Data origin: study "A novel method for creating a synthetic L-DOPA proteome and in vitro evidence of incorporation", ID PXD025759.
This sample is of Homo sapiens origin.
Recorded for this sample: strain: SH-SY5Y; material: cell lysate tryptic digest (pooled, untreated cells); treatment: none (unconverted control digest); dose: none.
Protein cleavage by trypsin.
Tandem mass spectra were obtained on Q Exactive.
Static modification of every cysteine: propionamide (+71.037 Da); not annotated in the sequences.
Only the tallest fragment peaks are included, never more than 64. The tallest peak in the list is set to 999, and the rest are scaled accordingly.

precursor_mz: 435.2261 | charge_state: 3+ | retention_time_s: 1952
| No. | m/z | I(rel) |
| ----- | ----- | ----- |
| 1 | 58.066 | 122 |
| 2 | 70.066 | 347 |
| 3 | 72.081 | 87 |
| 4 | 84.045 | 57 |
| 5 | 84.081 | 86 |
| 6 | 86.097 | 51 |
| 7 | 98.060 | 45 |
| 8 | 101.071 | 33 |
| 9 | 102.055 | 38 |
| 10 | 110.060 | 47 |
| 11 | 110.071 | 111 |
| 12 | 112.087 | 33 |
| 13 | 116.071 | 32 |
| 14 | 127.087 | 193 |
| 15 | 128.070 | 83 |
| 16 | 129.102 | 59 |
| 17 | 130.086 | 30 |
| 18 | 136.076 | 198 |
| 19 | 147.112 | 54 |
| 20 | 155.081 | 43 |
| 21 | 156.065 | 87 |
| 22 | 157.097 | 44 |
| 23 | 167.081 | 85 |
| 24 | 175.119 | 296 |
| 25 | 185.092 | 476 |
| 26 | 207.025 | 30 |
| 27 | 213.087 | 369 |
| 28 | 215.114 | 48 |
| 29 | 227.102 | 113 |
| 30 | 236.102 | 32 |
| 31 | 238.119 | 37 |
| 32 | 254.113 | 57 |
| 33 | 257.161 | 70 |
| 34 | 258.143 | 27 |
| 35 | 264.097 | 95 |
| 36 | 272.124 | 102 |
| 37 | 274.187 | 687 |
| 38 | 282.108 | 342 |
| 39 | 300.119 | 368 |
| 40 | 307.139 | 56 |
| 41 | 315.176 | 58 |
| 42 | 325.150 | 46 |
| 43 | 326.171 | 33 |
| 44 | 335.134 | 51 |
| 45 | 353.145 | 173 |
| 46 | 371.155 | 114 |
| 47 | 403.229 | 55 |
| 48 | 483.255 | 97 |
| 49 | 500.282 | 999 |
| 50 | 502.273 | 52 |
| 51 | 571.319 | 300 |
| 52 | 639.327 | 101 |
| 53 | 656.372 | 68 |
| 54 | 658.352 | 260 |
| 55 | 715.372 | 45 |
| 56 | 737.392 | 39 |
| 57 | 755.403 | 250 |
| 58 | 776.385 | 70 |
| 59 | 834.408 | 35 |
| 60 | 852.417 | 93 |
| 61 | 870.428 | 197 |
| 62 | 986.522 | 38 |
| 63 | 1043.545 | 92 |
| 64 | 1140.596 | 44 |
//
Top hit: YPGPLHHQAQR, near certain, 99%
Theoretical neutral mass: 1302.6582 Da; Mass error: -1.3 ppm; Explained intensity: 18%; Bond coverage: 7 of 10; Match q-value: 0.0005; From protein: ELAV-like protein 4 (ELAVL4, P26378); Location: 238-248; Taxon: Homo sapiens; Observed mass: 1302.656 Da
Peak labels:
Imm-P 70.066
Imm-Q-NH3 84.045
Imm-L/I 86.097
Imm-Q 101.071
Imm-H 110.071
Imm-R-NH3 112.087
Imm-Y 136.076
y1 175.119
y4 502.273
y5 639.327
y6 776.385
y8 986.522
y9 1043.545
y10 1140.596